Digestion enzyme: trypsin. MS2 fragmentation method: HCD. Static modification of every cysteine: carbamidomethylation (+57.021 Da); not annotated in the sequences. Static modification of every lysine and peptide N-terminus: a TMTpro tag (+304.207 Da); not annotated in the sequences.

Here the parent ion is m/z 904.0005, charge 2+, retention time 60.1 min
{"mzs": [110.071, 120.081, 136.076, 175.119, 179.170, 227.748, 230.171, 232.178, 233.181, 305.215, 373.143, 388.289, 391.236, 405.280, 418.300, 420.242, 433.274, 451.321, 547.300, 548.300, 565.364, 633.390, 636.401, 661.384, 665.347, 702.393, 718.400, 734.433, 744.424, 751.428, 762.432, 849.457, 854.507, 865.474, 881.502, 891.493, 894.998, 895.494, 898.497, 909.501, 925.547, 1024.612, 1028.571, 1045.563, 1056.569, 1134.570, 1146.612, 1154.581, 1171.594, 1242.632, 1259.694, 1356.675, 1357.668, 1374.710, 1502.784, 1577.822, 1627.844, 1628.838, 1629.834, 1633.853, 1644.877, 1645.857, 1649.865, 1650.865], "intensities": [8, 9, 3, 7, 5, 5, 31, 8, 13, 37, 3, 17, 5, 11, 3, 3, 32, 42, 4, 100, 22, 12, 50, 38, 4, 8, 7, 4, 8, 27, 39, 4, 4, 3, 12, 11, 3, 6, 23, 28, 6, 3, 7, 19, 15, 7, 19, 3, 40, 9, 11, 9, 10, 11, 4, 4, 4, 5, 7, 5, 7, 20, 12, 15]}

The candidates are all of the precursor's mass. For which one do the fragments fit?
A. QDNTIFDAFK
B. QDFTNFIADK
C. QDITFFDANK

Selected: C, QDITFFDANK.

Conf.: very high
Labelled peaks:
* 120.081 = imm(F)
* 305.215 = intact tag
* 405.280 = a1
* 433.274 = b1
* 451.321 = y1
* 548.300 = b2
* 565.364 = y2
* 633.390 = a3
* 636.401 = y3
* 661.384 = b3
* 734.433 = a4
* 744.424 = b4-H2O
* 751.428 = y4
* 762.432 = b4
* 881.502 = a5
* 891.493 = b5-H2O
* 894.998 = parent-H2O^2
* 895.494 = parent-H2O^2 iso1
* 898.497 = y5
* 909.501 = b5
* 1028.571 = a6
* 1045.563 = y6
* 1056.569 = b6
* 1146.612 = y7
* 1171.594 = b7
* 1242.632 = b8
* 1259.694 = y8
* 1356.675 = b9
* 1357.668 = b9 iso1